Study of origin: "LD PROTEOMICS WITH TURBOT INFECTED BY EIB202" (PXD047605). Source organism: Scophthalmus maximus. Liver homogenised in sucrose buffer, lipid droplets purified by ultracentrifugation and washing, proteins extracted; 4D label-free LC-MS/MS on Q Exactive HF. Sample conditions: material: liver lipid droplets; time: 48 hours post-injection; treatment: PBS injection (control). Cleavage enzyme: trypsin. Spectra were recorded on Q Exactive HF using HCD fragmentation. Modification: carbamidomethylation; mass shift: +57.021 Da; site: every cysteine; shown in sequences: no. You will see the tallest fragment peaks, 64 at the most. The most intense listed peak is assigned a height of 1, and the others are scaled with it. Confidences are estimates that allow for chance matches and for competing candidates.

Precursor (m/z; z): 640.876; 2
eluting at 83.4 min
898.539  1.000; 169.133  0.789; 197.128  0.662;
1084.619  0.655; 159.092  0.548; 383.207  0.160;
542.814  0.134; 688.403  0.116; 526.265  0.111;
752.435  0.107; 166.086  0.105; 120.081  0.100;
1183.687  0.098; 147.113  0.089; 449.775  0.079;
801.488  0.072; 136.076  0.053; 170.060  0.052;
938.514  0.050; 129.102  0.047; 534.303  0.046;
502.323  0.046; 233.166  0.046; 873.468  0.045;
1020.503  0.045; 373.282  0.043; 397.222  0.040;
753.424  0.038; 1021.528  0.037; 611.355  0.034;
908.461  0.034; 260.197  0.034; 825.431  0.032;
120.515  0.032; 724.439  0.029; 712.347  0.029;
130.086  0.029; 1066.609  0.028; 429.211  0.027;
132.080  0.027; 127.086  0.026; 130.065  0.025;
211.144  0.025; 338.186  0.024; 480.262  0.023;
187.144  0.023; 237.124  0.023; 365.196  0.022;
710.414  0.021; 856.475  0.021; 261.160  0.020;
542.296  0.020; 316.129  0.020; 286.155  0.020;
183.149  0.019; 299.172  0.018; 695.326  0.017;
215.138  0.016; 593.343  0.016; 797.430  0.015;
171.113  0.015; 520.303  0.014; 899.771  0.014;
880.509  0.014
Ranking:
1. PVWPLWELLK - confident, 99%
PTMs: none
Formula: C66H97N13O13
Intensity explained: 83%
Cleavages seen: 9 of 9
Residues whose order the peaks leave open: none
Matched peaks:
- y1, 147.113
- y2, 260.197
- y3, 373.282
- y4, 502.323
- y5, 688.403
- y6, 801.488
- y7, 898.539
- y7++, 449.775
- y8, 1084.619
- y8++, 542.814
- y9, 1183.687
- b2, 197.128
- b3, 383.207
- b4, 480.262
- b5, 593.343
- b7, 908.461
- y1-H2O, 129.102
- y1-NH3, 130.086
- y8-H2O, 1066.609
- y8-NH3++, 534.303
- b3-H2O, 365.196
- a2, 169.133
- PL-CO internal, 183.149
- PL internal, 211.144
- VW internal, 286.155
- WE internal, 316.129
- WPL internal, 397.222
- LWE internal, 429.211
- PLWE internal, 526.265
- LWEL internal, 542.296
- PLWELL internal, 752.435
- imm W, 159.092